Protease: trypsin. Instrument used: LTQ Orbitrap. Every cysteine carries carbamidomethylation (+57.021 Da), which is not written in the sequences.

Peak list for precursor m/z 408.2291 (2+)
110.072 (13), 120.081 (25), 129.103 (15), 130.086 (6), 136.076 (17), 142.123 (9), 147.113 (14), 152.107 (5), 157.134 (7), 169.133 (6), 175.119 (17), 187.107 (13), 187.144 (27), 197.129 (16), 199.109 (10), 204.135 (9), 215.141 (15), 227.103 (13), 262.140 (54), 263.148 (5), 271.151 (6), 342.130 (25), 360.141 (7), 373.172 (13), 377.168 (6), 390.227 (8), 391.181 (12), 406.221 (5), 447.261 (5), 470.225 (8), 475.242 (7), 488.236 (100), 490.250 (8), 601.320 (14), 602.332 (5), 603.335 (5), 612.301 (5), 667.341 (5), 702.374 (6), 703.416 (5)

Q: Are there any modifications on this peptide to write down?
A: Negative.

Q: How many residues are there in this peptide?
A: 7 residues.

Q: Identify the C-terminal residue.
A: Lysine, symbol K.

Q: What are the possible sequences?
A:
1. LTIPEDK (prob. 99%)

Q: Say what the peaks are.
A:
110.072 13 ?
120.081 25 ?
129.103 15 y(1)-H2O
130.086 6 y(1)-NH3
136.076 17 ?
142.123 9 ?
147.113 14 y(1)
152.107 5 ?
157.134 7 ?
169.133 6 ?
175.119 17 ?
187.107 13 ?
187.144 27 a(2)
197.129 16 b(2)-H2O
199.109 10 int. PE-CO
204.135 9 ?
215.141 15 b(2)
227.103 13 int. PE
262.140 54 y(2)
263.148 5 ?
271.151 6 ?
342.130 25 int. PED
360.141 7 ?
373.172 13 y(3)-H2O
377.168 6 ?
390.227 8 ?
391.181 12 y(3)
406.221 5 ?
447.261 5 ?
470.225 8 y(4)-H2O
475.242 7 ?
488.236 100 y(4)
490.250 8 ?
601.320 14 y(5)
602.332 5 ?
603.335 5 ?
612.301 5 ?
667.341 5 ?
702.374 6 y(6)
703.416 5 ?

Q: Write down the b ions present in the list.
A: b2.

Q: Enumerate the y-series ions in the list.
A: y1, y2, y3, y4, y5 and y6.

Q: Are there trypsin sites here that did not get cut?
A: It has none.

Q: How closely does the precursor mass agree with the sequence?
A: The deviation from the calculated m/z of 408.2291 is 0.0 ppm.